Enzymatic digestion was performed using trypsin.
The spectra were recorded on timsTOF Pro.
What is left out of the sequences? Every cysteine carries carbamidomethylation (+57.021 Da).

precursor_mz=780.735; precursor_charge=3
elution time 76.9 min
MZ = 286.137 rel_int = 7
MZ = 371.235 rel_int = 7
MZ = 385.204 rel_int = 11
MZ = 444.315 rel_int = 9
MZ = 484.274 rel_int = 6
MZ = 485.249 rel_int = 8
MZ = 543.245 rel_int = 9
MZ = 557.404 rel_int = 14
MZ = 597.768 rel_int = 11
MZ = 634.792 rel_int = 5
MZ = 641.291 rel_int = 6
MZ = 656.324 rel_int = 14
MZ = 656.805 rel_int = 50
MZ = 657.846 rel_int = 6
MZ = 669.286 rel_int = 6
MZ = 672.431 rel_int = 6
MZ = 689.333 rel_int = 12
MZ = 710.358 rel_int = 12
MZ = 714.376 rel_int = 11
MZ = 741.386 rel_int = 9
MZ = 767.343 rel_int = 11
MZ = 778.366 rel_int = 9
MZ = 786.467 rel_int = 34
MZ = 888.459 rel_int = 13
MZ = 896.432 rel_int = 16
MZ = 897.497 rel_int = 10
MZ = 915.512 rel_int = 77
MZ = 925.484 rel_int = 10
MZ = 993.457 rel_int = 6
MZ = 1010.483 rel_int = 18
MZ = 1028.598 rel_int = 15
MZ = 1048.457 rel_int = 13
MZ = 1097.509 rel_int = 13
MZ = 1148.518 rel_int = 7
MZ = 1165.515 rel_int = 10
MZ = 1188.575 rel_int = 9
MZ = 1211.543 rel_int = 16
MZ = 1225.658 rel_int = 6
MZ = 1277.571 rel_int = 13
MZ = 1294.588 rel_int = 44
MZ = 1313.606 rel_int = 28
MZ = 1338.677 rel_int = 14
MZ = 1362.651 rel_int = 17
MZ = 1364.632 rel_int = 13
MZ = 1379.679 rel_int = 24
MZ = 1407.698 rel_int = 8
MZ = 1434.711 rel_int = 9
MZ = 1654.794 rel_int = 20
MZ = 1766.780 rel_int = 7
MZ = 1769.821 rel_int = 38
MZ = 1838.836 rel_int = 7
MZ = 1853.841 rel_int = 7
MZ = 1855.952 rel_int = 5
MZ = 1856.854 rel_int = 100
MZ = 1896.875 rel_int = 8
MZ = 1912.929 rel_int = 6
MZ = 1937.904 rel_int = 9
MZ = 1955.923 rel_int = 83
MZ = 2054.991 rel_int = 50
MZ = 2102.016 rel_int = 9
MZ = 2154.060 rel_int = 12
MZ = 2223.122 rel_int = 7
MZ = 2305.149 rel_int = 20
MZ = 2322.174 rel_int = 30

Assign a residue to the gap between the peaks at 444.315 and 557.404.
A gap of 113.089 fits leucine or isoleucine (L/I), residue mass 113.084.

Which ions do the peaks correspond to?
y4 at 444.315, y5 +I at 557.404, y6 +D at 672.431, y7 +N at 786.467, y8 +E at 915.512, y9 +I at 1028.598, y16 at 1855.952, b4 at 485.249, b6 +PQ at 710.358, b7 +W at 896.432, b8 +N at 1010.483, b9 +S at 1097.509, b10 +N at 1211.543, b11^2 +T at 656.805, b16 at 1896.875, y8-H2O at 897.497, y11-H2O at 1225.658, y13-NH3^2 at 714.376, y19-H2O at 2223.122, b8-NH3 at 993.457, b10-NH3^2 at 597.768, b11-H2O at 1294.588, b12-H2O at 1407.698, b15-NH3 at 1766.780

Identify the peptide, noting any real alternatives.
VFTHPQWNSNTIENDIALIK [confident, 99%]

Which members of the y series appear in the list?
y4, y5, y6, y7, y8, y9 and y16.